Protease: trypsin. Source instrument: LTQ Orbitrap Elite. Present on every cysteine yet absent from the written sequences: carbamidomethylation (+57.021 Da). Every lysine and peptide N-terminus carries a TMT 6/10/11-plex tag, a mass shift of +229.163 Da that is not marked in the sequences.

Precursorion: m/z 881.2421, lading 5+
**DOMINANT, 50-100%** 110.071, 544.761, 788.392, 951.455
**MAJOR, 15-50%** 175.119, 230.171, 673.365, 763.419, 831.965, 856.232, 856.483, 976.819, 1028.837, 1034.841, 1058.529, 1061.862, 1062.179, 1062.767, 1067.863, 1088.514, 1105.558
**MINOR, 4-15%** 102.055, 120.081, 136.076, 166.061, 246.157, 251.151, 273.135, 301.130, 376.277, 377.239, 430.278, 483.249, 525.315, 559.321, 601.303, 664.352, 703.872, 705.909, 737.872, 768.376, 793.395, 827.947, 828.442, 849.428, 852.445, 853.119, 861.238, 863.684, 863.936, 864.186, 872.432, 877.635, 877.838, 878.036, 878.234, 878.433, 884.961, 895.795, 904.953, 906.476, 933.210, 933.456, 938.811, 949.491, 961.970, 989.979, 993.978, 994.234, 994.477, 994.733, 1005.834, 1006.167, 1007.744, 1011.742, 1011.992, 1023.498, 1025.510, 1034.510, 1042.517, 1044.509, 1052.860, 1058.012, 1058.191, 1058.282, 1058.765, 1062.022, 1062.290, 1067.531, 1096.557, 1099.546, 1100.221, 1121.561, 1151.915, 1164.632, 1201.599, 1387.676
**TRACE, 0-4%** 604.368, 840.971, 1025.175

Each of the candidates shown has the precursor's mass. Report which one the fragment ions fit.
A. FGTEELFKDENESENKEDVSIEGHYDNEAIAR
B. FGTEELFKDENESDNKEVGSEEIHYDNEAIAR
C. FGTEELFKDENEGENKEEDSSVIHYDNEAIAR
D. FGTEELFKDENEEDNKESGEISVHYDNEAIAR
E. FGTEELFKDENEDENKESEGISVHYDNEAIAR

Which one? C, FGTEELFKDENEGENKEEDSSVIHYDNEAIAR.

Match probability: 99%
Annotated peaks:
m/z 175.12: y1
m/z 246.16: y2
m/z 430.28: y4
m/z 559.32: y5
m/z 673.37: y6
m/z 788.39: y7
m/z 951.46: y8
m/z 1088.51: y9
m/z 544.76: y9++
m/z 1201.60: y10
m/z 601.30: y10++
m/z 737.87: y13++
m/z 377.24: b1
m/z 664.35: b4
m/z 793.40: b5
m/z 906.48: b6
m/z 705.91: b8++
m/z 763.42: b9++
m/z 827.95: b10++
m/z 884.96: b11++
m/z 949.49: b12++
m/z 1042.52: b14++
m/z 1099.55: b15++
m/z 852.45: b16+++
m/z 976.82: b19+++
m/z 1005.83: b20+++
m/z 1034.84: b21+++
m/z 1067.86: b22+++
m/z 1105.56: b23+++
m/z 877.64: p-H2O^5
m/z 877.84: p-NH3^5
m/z 251.15: int IH
m/z 273.14: int HY-CO
m/z 301.13: int HY
m/z 102.06: imm E
m/z 110.07: imm H
m/z 120.08: imm F
m/z 136.08: imm Y
m/z 230.17: cleaved tag
m/z 828.44: b10++ 13C
m/z 878.04: p-NH3^5 13C
m/z 878.23: p-NH3^5 13C2
m/z 878.43: p-NH3^5 13C3
m/z 1006.17: b20+++ 13C